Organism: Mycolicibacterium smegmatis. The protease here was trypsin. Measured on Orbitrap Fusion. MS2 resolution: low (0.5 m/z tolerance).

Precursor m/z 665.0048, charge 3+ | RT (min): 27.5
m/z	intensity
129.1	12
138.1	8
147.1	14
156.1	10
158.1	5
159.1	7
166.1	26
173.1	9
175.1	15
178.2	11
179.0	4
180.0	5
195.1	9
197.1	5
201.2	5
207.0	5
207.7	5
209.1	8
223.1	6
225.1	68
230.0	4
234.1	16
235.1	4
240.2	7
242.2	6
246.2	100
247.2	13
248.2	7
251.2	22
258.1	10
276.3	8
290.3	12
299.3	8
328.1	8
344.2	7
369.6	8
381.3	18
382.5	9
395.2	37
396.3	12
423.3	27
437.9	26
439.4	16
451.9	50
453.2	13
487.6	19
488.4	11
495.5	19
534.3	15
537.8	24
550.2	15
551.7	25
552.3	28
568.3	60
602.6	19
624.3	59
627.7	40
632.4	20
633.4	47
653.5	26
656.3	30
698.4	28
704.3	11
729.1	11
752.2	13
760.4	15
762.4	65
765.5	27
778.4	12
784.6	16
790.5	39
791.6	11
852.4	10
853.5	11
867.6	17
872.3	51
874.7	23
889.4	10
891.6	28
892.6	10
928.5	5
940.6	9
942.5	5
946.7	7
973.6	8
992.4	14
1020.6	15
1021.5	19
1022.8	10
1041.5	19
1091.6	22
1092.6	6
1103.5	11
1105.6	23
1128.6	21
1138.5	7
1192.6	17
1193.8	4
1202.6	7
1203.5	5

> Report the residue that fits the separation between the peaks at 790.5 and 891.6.
A residue mass of 101.0, that of threonine (T), matches the observed gap of 101.1.

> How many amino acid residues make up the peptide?
The peptide has 19 residues.

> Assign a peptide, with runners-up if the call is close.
{"IHGRPGFHAETSAGTIDAR": 0.99}

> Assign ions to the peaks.
y1-NH3 (158.1) | y1 (175.1) | y2 (246.2) | b2 (251.2) | b3-H2O (290.3) | y3-NH3 (344.2) | b8++ (451.9) | b9++ (487.6) | b11++ (602.6) | y18+++ (627.7) | y6 (632.4) | b15++ (760.4) | b7 or y15++ (765.5) | y8 (790.5) | y8 iso1 (791.6) | y17++ (872.3) | b17++ (874.7) | y9 (891.6) | y9 iso1 (892.6) | y18++ (940.6) | b9 (973.6) | y10 (1020.6) | y11 (1091.6) | y11 iso1 (1092.6)

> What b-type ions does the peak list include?
b2, b8, b9, b11, b15 and b17.

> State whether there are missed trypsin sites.
It has none.